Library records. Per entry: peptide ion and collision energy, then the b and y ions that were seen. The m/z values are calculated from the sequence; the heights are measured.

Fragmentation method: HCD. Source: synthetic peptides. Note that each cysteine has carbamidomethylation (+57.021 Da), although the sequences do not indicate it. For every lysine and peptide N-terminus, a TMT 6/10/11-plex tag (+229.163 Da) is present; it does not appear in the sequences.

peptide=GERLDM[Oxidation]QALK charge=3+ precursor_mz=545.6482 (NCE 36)
245.184	2	y2++
286.671	8	b3++
376.276	27	y1
400.727	100	b5++
416.234	4	b2
474.245	4	b6++
489.360	26	y2
538.274	3	b7++
560.397	25	y3
573.792	3	b8++
610.355	1	y8++
630.334	2	b9++
685.419	2	b4
688.456	10	y4
800.446	7	b5
835.491	8	y5
1259.661	3	b9

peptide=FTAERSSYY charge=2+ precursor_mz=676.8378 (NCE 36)
182.081	31	y1
345.145	37	y2
377.239	51	b1
417.737	53	b5++
461.253	13	b6++
478.286	38	b2
504.769	30	b7++
549.323	82	b3
586.301	38	b8++
675.310	65	y5
678.366	100	b4
804.352	13	y6
875.389	33	y7
976.437	97	y8
1008.531	6	b7

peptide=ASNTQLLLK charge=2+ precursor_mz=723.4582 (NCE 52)
301.207	100	b1
376.276	55	y1
388.239	58	b2
489.360	18	y2
502.282	62	b3
602.444	8	y3
603.330	44	b4
715.528	4	y4
731.389	47	b5
844.473	8	b6

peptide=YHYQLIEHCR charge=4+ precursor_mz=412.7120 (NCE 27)
175.119	8	y1
236.608	26	y3++
265.650	31	b2++
301.129	6	y4++
335.150	48	y2
347.182	10	b3++
357.671	8	y5++
373.519	10	y8+++
393.234	35	b1
411.211	100	b4++
414.213	24	y6++
419.205	4	y9+++
438.566	5	b8+++
467.753	63	b5++
472.209	42	y3
478.243	12	y7++
524.295	8	b6++
530.292	63	b2
559.774	15	y8++
588.816	11	b7++
601.251	39	y4
693.356	10	b3
714.335	16	y5
821.414	3	b4
827.419	12	y6
934.498	2	b5

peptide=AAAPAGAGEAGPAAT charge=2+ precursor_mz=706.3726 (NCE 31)
120.066	1	y1
191.103	4	y2
262.140	1	y3
301.207	6	b1
359.193	43	y4
372.244	17	b2
416.214	21	y5
443.282	70	b3
487.251	6	y6
540.334	2	b4
611.371	30	b5
668.393	31	b6
739.430	71	b7
796.451	25	b8
925.494	70	b9
996.531	75	b10
1053.553	100	b11
1221.642	5	b13

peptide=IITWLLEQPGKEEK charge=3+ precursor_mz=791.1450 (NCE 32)
343.254	55	b1
376.276	31	y1
456.338	33	b2
496.313	6	y4++
505.318	14	y2
557.386	23	b3
573.350	100	y6++
634.361	11	y3
637.379	48	y7++
701.901	27	y8++
743.465	27	b4
758.443	40	y9++
814.985	29	y10++
856.549	44	b5
869.537	12	b11++
908.024	30	y11++
934.058	11	b12++
958.548	46	y12++
969.633	20	b6
998.580	16	b13++
1015.090	61	y13++
1048.640	7	y5
1098.676	46	b7
1145.693	59	y6
1226.735	23	b8
1273.752	7	y7
1402.794	7	y8
1515.878	4	y9

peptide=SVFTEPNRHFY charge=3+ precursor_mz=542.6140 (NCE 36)
182.081	10	y1
317.202	22	b1
329.150	12	y2
416.271	95	b2
417.206	19	y6++
466.208	6	y3
563.339	82	b3
580.817	68	b8++
622.310	5	y4
649.346	31	b9++
664.387	49	b4
722.880	3	b10++
736.353	16	y5
793.429	35	b5
833.405	100	y6
962.448	8	y7
1004.525	3	b7
1063.496	6	y8
1160.626	2	b8
1210.564	2	y9

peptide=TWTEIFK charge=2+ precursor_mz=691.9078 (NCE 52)
331.218	100	b1
376.276	38	y1
517.297	29	b2
523.344	25	y2
618.345	25	b3
636.428	7	y3
747.387	24	b4
765.471	2	y4
860.472	1	b5
866.518	2	y5

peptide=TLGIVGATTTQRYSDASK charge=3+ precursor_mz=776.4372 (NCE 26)
331.218	22	b1
376.276	11	y1
444.302	17	b2
463.308	9	y2
501.323	9	b3
528.288	2	y7++
534.345	100	y3
614.407	19	b4
642.841	3	y9++
649.372	5	y4
693.365	2	y10++
713.476	16	b5
714.922	12	b12++
736.404	12	y5
779.407	5	y12++
796.454	3	b13++
807.918	22	y13++
841.534	6	b7
857.452	18	y14++
897.483	84	b15++
899.467	9	y6
913.994	4	y15++
942.505	17	y16++
976.518	2	b17++
999.047	12	y17++
1043.630	1	b9

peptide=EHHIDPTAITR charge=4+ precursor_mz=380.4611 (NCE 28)
175.119	10	y1
195.129	3	y3++
276.167	34	y2
287.819	8	b5+++
317.169	22	b3++
359.213	5	b1
373.711	8	b4++
389.251	33	y3
431.224	100	b5++
460.288	32	y4
479.751	7	b6++
496.272	18	b2
530.275	4	b7++
561.336	1	y5
565.793	2	b8++
633.331	7	b3
746.415	3	b4
861.442	4	b5

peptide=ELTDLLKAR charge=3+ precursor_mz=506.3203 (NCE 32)
175.119	9	y1
358.753	2	y4++
359.213	5	b1
415.295	100	y5++
472.297	4	b2
472.808	1	y6++
523.332	2	y7++
573.345	2	b3
579.874	8	y8++
603.414	1	y3
636.402	17	b7++
671.921	15	b8++
688.371	65	b4
716.498	1	y4
801.456	9	b5
914.540	1	b6

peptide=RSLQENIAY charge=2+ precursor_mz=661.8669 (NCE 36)
182.081	12	y1
253.118	7	y2
357.727	4	b4++
386.271	2	b1
422.248	23	b5++
473.303	1	b2
479.269	100	b6++
535.811	22	b7++
571.330	12	b8++
586.387	3	b3
714.446	4	b4
843.489	10	b5
957.531	44	b6
1070.616	3	b7
1141.653	2	b8

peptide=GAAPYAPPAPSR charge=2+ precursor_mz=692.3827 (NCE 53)
175.119	39	y1
262.151	3	y2
287.192	75	b1
358.229	93	b2
359.204	12	y3
429.266	100	b3
526.319	9	b4
527.294	7	y5
624.346	9	y6
689.382	20	b5
695.383	2	y7
760.419	7	b6
955.500	2	y9